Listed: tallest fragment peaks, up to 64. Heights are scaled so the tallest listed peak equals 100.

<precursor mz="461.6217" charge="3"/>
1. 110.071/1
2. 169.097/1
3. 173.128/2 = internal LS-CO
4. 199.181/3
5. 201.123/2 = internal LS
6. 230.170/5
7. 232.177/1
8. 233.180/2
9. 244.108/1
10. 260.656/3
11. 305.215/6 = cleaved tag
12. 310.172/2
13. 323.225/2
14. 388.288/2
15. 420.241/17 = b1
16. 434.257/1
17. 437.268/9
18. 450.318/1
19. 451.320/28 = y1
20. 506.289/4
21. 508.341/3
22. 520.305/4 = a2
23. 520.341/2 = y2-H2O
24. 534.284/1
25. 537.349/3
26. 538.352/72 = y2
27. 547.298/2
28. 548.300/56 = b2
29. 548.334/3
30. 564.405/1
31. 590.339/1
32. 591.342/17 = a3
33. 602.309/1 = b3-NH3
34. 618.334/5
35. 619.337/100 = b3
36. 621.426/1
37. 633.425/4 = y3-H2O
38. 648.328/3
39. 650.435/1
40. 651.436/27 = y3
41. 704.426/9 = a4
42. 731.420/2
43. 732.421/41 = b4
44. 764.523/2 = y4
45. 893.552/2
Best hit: (tmtpro)-DQALLSK(tmtpro) (firm)
Modifications: a TMTpro tag on the N-terminus and a TMTpro tag on K7
Calculated mass: 1381.8426 Da
Mass error: +0.5 ppm
Matched intensity: 85%
Cleavages seen: 6 of 6
Protein: E3 ubiquitin-protein ligase UBR4 (Ubr4, Q2TL32)
Precursor neutral mass: 1381.843 Da
Stretches of unproven order: none

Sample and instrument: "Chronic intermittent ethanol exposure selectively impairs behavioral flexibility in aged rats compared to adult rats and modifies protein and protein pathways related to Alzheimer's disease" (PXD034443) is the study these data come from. Taxonomy: Rattus norvegicus. The sample: material: hippocampus; time: young adult (8 weeks old at start); tmt mix: ethanol gavage and water gavage rats; fraction: 5. Enzymatic digestion was performed using trypsin. Measurements were performed with Q Exactive HF as the instrument.